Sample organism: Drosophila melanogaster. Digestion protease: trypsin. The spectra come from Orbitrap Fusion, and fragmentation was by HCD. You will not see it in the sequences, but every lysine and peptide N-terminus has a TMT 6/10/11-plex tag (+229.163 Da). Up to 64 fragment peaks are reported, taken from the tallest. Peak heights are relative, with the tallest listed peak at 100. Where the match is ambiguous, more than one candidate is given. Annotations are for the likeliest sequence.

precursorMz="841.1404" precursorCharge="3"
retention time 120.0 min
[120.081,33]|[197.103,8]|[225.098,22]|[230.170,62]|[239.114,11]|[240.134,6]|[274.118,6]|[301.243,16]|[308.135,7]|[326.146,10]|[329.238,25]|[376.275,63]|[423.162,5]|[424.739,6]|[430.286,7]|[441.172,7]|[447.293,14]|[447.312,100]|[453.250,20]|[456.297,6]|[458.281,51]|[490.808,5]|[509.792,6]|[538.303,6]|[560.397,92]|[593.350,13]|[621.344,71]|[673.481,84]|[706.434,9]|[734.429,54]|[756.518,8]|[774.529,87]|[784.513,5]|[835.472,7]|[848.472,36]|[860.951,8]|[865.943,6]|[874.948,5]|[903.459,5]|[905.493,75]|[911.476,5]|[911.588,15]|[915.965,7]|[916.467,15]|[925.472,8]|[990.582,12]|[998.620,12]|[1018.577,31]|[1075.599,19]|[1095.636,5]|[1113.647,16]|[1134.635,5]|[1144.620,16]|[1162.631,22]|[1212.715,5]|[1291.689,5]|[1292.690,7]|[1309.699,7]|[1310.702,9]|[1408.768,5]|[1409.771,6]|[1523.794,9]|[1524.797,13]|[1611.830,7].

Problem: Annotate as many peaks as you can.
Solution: 447.312 [y2+] | 560.397 [y3+] | 774.529 [y5+] | 673.481 [y4+] | 905.493 [b6+] | 621.344 [b3+] | 376.275 [y1+] | 230.170 [tag ion] | 734.429 [b4+] | 458.281 [b2+] | 848.472 [b5+] | 120.081 [Imm-F] | 1018.577 [b7+] | 329.238 [b1+] | 225.098 [int(SH)] | 1162.631 [b9+] | 1075.599 [b8+] | 1113.647 [y8+] | 301.243 [a1+] | 1144.620 [b9-H2O+] | 911.588 [y6+] | 447.293 [y6-H2O++] | 593.350 [a3+] | 1524.797 [b12+ 13C] | 998.620 [y7+] | 990.582 [a7+] | 239.114 [int(HT)] | 326.146 [int(SHT)] | 706.434 [a4+] | 1523.794 [b12+] | 1310.702 [b10+ 13C] | 197.103 [int(SH-CO)] | 756.518 [y5-H2O+] | 835.472 [p-NH3+++] | 430.286 [a2+] | 308.135 [int(SHT-H2O)] | 1309.699 [b10+] | 915.965 [b15-H2O++] | 1292.690 [b10-H2O+ 13C] | 441.172 [int(DSHT)] | 1409.771 [b11+ 13C] | 456.297 [y6++] | 1134.635 [a9+] | 1291.689 [b10-H2O+] | 1408.768 [b11+] | 1095.636 [y8-H2O+] | 490.808 [y7-H2O++] | 1212.715 [y9+]

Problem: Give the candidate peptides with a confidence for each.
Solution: VEYINGLGSFVDSHTLLAK
Confidence: very strong, 99%

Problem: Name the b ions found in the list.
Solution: b1, b2, b3, b4, b5, b6, b7, b8, b9, b10, b11 and b12.

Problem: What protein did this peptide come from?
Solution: Thioredoxin reductase 1, mitochondrial (Trxr1, P91938), residues 228 to 246.

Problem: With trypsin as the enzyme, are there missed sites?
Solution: No missed cleavages.

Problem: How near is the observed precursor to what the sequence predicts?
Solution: m/z calculated: 841.1404. Resulting error: 0.0 ppm.